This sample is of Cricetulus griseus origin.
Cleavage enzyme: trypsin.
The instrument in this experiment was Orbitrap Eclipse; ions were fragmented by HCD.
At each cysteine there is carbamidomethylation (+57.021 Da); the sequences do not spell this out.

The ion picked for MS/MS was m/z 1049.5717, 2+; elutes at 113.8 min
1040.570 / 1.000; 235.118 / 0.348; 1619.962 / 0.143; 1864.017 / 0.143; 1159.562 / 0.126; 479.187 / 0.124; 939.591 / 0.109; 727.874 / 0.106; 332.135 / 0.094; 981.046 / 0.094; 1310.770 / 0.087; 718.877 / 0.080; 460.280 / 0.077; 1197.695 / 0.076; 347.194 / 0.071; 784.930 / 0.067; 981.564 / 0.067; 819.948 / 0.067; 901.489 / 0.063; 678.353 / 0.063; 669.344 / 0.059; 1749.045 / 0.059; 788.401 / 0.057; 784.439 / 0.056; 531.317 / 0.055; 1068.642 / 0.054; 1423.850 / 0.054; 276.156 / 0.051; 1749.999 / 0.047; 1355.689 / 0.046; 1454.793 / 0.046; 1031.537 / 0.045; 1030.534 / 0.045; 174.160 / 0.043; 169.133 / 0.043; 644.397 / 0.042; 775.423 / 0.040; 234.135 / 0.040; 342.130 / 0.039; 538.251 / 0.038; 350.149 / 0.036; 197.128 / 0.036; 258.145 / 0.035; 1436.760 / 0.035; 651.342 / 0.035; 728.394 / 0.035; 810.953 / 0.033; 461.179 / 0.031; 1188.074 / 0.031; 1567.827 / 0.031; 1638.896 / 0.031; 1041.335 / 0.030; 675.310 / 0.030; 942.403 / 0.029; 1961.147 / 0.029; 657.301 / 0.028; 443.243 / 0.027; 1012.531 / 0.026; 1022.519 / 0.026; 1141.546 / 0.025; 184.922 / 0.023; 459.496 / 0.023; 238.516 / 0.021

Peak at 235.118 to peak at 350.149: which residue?
The residue matching the gap of 115.031 is aspartate (D), residue mass 115.027.

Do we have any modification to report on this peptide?
No modification to report.

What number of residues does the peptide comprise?
19 amino acid residues.

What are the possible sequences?
HPDEPVLLEEPVVLALAEK, secure, 99%

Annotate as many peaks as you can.
1040.570 (p-H2O^2), 235.118 (b2), 1619.962 (y15), 1864.017 (y17), 1159.562 (b10), 479.187 (b4), 939.591 (y9), 727.874 (b13^2), 332.135 (b3-H2O), 981.046 (y18^2), 1310.770 (y12), 718.877 (b13-H2O^2), 460.280 (y4), 1197.695 (y11), 347.194 (y3), 819.948 (b15^2), 901.489 (b8), 678.353 (b12^2), 669.344 (b12-H2O^2), 788.401 (b7), 531.317 (y5), 1068.642 (y10), 1423.850 (y13), 276.156 (y2), 1355.689 (b12), 1031.537 (b9 13C), 1030.534 (b9), 169.133 (PV-CO internal), 644.397 (y6), 775.423 (b14-H2O^2), 342.130 (PDE internal), 538.251 (PDEPV internal), 350.149 (b3), 197.128 (PV internal), 258.145 (y2-H2O), 1436.760 (b13-H2O), 651.342 (PDEPVL internal), 461.179 (b4-H2O), 1567.827 (b14), 1638.896 (b15), 675.310 (b6), 657.301 (b6-H2O), 443.243 (y4-NH3), 1141.546 (b10-H2O)

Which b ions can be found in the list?
b2, b3, b4, b6, b7, b8, b9, b10, b12, b13, b14 and b15.

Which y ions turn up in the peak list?
y2, y3, y4, y5, y6, y9, y10, y11, y12, y13, y15, y17 and y18.

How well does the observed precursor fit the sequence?
m/z calculated: 1049.5752. Resulting error: -3.3 ppm.

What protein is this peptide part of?
Aldo-keto reductase family 1 member A1 (AKR1A1, O70473), residues 221 to 239.